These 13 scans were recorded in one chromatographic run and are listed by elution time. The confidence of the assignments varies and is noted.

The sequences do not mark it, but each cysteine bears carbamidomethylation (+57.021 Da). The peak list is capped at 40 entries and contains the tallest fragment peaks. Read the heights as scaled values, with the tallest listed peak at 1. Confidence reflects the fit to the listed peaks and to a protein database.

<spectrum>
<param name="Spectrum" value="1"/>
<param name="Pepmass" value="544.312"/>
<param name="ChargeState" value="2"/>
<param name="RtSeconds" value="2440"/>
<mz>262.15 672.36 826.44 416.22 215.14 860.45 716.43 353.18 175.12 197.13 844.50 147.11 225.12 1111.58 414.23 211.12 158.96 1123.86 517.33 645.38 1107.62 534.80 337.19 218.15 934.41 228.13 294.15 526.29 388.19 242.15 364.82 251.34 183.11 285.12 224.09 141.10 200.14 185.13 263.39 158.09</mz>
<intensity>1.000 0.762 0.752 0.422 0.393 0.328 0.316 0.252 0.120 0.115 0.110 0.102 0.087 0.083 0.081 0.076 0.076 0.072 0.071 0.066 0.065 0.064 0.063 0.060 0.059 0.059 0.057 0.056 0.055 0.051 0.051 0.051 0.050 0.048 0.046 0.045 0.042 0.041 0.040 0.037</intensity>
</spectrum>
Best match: unidentified

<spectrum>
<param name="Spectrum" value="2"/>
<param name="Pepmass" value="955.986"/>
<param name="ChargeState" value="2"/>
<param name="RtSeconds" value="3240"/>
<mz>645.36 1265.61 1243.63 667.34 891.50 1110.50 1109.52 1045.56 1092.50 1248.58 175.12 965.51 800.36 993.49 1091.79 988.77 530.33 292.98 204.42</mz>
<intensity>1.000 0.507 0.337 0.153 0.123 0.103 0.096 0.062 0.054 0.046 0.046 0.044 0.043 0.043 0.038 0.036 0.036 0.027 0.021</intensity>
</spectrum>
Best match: not identified

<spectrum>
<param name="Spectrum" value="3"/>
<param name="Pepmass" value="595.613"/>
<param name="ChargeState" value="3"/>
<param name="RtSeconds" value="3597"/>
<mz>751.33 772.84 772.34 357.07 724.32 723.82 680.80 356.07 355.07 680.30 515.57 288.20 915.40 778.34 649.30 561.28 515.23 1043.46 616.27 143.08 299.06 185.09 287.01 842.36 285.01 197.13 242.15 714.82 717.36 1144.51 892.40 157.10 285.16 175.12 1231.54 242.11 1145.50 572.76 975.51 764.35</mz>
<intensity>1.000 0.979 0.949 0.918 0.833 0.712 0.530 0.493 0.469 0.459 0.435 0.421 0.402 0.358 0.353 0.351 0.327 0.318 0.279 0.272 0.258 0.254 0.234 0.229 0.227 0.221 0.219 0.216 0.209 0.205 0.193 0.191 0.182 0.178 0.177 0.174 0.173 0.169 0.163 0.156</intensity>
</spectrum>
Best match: no reliable match

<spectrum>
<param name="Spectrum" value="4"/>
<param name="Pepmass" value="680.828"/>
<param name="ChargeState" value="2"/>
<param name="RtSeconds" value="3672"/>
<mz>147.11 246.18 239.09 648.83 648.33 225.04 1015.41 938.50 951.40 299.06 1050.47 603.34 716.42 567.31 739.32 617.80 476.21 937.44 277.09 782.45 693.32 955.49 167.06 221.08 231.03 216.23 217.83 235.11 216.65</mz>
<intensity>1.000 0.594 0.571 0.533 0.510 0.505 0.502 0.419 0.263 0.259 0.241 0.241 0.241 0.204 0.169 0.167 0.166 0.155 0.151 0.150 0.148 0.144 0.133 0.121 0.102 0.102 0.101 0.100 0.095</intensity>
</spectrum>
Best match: no reliable match

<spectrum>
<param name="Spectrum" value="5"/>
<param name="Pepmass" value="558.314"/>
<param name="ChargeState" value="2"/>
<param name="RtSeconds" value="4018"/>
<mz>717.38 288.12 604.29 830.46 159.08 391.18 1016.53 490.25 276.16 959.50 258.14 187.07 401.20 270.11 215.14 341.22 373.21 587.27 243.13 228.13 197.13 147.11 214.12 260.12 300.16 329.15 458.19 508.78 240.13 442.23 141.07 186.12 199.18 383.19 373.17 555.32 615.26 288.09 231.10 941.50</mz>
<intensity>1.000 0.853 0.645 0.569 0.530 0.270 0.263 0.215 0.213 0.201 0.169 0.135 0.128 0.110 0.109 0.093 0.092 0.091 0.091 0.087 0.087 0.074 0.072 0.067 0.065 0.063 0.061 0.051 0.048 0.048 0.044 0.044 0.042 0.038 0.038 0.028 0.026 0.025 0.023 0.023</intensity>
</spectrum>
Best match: not identified
Seems to contain ions of: TGEIINVDEK (2+, m/z 559.29): y1 147.11, b2 159.08, y2 276.16, b3 288.12, y3 391.18, b4 401.20, y4 490.25, y5 604.29, y6 717.38, y7 830.46, y8 959.50, y9 1016.53

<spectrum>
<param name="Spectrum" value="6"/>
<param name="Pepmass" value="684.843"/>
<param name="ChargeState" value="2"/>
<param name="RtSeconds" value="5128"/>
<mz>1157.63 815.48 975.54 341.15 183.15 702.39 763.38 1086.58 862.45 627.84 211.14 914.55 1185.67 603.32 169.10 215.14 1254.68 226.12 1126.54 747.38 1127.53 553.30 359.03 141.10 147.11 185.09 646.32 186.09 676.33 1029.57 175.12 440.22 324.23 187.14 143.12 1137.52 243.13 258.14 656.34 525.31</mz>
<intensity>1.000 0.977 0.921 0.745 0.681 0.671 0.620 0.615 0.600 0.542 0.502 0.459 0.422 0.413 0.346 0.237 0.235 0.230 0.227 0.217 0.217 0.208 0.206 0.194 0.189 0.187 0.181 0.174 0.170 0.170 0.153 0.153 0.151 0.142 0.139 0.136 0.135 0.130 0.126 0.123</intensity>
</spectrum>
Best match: unidentified

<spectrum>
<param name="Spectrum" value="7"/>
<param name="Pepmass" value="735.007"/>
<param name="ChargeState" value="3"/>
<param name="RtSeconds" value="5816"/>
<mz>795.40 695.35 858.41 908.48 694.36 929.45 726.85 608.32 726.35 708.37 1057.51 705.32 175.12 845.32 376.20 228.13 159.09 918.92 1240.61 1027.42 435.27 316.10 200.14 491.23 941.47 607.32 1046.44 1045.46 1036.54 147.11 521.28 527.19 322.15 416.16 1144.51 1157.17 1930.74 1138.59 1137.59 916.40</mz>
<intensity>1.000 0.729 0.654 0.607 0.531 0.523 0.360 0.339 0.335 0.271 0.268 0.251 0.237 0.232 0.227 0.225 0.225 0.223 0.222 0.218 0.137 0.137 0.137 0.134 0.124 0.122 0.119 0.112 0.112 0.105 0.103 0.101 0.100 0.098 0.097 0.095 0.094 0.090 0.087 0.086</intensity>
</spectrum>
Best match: no reliable match

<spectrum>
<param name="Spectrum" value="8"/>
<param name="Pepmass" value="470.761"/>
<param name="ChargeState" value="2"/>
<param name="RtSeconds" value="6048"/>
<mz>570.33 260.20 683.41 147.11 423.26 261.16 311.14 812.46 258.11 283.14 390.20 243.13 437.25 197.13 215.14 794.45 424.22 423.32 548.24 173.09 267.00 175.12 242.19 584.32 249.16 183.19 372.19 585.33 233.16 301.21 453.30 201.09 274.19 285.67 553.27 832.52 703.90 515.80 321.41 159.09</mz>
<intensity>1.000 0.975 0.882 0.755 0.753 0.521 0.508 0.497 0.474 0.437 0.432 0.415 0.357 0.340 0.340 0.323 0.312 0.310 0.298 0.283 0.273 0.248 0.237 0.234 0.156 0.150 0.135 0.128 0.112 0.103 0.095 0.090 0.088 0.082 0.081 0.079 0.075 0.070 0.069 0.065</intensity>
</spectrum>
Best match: GAELFYLK
Est. probability: 95%
Runners-up: none
Peak annotations:
147.11 → y1
173.09 → internal-AE-CO
201.09 → internal-AE
215.14 → internal-EL-CO
233.16 → internal-LF-CO
242.19 → y2-H2O
243.13 → internal-EL
258.11 → b3
260.20 → y2
261.16 → internal-LF
283.14 → internal-FY-CO
285.67 → y4(2+)
311.14 → internal-FY
372.19 → internal-ELF-H2O
390.20 → internal-ELF
423.26 → y3
424.22 → internal-LFY
553.27 → internal-ELFY
570.33 → y4
683.41 → y5
794.45 → y6-H2O
812.46 → y6

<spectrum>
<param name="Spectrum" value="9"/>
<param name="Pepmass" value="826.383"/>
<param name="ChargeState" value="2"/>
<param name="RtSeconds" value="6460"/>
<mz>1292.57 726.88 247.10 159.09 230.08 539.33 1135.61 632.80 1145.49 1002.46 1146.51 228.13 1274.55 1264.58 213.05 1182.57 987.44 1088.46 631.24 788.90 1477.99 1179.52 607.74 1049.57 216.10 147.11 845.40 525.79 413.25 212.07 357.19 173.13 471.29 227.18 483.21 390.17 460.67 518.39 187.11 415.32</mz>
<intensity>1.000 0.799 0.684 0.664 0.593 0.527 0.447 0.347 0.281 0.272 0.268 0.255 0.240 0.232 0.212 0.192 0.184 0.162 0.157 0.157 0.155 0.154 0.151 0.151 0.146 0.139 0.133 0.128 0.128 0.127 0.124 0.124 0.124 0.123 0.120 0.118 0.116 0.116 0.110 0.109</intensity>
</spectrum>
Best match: no confident match

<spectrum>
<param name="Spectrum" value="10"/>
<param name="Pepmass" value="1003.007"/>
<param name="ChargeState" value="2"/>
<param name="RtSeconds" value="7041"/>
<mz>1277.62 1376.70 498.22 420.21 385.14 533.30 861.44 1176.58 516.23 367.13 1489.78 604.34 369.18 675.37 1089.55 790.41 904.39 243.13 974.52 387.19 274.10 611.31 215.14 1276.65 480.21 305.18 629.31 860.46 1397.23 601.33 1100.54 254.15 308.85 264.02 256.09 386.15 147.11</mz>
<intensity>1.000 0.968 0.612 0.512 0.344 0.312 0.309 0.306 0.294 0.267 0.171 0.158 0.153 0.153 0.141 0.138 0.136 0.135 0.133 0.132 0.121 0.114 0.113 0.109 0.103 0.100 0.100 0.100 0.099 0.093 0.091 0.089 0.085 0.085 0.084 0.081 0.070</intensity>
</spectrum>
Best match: unassigned

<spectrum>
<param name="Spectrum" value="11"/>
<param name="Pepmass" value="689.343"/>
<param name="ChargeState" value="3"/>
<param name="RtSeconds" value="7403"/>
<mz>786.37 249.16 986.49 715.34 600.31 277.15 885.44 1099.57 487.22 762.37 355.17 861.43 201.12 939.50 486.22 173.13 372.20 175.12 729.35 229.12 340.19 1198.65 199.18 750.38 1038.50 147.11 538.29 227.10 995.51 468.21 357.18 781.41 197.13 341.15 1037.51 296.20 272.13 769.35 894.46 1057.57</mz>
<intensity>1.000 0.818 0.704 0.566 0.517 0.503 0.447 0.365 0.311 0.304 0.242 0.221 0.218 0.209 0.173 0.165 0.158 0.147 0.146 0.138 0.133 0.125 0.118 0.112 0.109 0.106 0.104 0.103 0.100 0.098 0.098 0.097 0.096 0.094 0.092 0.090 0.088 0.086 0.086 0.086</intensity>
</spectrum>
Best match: no peptide assigned

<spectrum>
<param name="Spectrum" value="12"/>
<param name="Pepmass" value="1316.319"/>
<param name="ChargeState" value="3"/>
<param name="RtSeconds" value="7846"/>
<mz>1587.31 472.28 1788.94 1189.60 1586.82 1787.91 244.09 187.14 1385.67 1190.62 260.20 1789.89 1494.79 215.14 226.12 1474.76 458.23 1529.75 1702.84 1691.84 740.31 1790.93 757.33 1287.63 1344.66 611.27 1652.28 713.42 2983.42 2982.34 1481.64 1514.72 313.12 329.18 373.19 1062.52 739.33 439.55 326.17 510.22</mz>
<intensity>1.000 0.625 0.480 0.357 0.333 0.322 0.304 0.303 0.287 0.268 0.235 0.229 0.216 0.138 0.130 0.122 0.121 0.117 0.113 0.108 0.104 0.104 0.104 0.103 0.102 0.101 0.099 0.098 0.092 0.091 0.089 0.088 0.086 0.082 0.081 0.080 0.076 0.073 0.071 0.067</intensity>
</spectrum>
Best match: TLNESTEPQFLLTMTTTNHPPYQLPESYQLPDLK
Est. probability: 90%
Runners-up: none
Peak annotations:
187.14 → a2
215.14 → b2
226.12 → internal-PQ
244.09 → internal-NE
260.20 → y2
326.17 → internal-LPD
329.18 → b3
373.19 → internal-PQF
458.23 → b4
472.28 → y4
713.42 → y6
757.33 → b7-H2O
1189.60 → y10
1287.63 → y22(2+)
1474.76 → b13
1529.75 → y26-NH3(2+)
1586.82 → y27(2+)
1787.91 → y15
1789.89 → b16-H2O

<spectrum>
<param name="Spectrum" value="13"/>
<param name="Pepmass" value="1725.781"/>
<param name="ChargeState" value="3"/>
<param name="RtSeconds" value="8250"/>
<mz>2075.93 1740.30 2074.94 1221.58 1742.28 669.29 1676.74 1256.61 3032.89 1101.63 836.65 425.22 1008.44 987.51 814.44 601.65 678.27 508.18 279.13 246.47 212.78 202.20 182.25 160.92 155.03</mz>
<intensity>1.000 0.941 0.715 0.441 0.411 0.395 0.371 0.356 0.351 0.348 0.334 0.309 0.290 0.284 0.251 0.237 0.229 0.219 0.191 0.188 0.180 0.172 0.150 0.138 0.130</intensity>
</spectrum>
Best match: no confident match

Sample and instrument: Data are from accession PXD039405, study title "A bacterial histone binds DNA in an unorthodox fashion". Recorded for this sample: organism: Bdellovibrio bacteriovorus; material: cells; extract: whole cell extract; method: Q Exactive, HCD, 120 min gradient. Digestion was done with trypsin. Ion dissociation was performed by HCD.